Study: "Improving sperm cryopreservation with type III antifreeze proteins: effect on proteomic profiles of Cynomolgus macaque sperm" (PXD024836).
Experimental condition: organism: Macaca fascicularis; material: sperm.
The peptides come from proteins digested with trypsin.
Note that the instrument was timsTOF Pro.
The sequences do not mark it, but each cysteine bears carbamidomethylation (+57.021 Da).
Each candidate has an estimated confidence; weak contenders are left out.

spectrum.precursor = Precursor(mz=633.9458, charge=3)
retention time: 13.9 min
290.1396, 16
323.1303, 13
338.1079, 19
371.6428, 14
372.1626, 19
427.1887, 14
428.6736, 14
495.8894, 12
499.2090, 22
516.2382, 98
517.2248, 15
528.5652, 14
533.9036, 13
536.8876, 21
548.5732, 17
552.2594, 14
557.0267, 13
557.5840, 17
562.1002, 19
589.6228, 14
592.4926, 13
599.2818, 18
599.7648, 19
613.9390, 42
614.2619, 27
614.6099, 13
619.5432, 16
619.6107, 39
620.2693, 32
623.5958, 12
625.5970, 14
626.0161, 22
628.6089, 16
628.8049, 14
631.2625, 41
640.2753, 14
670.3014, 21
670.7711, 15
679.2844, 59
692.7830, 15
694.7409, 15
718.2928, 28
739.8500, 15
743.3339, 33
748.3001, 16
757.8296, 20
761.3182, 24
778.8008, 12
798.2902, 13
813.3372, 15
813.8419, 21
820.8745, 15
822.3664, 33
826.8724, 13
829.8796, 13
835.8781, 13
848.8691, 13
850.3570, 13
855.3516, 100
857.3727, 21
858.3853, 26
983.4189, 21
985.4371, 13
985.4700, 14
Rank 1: WANK(carb)CTLQHSDPEDR (0.45); (carb)-WANKCTLQHSDPEDR (0.40); another sequence or form (0.15)
The site of the modification is ambiguous.
Neutral mass: 1898.816 Da
Matched peaks, assuming the first: 855.3516: y7, 516.2382: y4, 679.2844: y11²⁺, 631.2625: y5, 718.2928: y6, 499.2090: y4-NH3, 857.3727: y14²⁺, 813.8419: y13-NH3²⁺ 13C, 983.4189: y8, 372.1626: b3, 599.2818: y10²⁺, 290.1396: y2, 670.7711: y11-NH3²⁺, 813.3372: y13-NH3²⁺, 848.8691: y14-NH3²⁺